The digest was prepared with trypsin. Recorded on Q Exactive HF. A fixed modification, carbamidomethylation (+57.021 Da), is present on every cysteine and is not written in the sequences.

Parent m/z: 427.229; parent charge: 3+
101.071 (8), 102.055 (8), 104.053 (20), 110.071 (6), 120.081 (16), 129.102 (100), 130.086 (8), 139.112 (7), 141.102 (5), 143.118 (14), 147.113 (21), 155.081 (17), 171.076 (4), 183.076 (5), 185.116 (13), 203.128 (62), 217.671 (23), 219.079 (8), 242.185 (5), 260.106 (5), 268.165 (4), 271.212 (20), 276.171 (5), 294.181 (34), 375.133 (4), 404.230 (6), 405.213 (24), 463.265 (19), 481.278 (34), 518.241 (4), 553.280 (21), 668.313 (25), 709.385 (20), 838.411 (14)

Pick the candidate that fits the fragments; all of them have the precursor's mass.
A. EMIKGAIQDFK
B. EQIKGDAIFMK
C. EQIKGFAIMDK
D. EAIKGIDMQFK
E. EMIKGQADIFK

Best fit: D

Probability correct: 99%
Interpreted peaks:
101.07  Imm-Q
102.06  a1
104.05  Imm-M
120.08  Imm-F
129.10  y1-H2O
130.09  y1-NH3
147.11  y1
183.08  b2-H2O
242.19  internal-IK
260.11  internal-MQ
276.17  y2-H2O
294.18  y2
375.13  internal-DMQ
404.23  y3-H2O
405.21  y3-NH3
481.28  b5-H2O
553.28  y4
709.39  b7-H2O
838.41  y7